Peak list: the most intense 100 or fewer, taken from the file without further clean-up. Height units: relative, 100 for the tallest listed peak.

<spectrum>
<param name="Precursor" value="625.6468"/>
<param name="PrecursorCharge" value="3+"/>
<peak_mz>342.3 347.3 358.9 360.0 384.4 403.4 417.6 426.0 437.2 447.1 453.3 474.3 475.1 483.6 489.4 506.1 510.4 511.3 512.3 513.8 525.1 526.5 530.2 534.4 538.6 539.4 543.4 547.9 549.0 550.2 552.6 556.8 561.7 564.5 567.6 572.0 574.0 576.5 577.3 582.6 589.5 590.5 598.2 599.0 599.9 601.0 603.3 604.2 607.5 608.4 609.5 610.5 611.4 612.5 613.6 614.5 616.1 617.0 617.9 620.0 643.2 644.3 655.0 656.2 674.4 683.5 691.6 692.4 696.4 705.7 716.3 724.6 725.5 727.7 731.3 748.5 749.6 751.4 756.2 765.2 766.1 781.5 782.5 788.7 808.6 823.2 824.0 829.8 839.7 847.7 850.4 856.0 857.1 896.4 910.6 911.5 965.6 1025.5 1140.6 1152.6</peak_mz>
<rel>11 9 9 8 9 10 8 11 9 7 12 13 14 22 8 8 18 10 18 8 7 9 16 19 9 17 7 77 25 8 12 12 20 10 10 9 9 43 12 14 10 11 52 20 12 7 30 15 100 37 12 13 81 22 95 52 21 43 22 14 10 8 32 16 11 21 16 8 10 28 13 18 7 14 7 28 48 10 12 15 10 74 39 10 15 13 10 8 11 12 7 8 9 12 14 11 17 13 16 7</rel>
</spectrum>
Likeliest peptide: VVNHTGGNADEGITYSIK [high, 99%]
PTMs: none
Molecular formula: C80H127N23O29
Calculated monoisotopic mass: 1873.9170 Da
Error: +0.8 ppm
Bond coverage: 8 of 17
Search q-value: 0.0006
Peak identities:
- 611.4: y5
- 547.9: b11(2+)
- 781.5: y7
- 576.5: b12(2+)
- 782.5: y7 isotope
- 483.6: b10(2+)
- 612.5: y5 isotope
- 683.5: b14(2+)
- 724.6: y6
- 510.4: y4
- 965.6: b10
- 808.6: b16(2+)
- 765.2: b15(2+)
- 910.6: y8
- 620.0: precursor-18(3+)
- 1025.5: y9
- 426.0: b9(2+)
- 347.3: y3
- 513.8: y9(2+)
- 856.0: b17-18(2+)
- 850.4: b9
- 725.5: y6 isotope

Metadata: The study's record names Bathymodiolus thermophilus and Bathymodiolus azoricus. The sample: material: gill tissue. For digestion, trypsin was used. Fragments were measured at unit resolution, so match them within 0.5 m/z.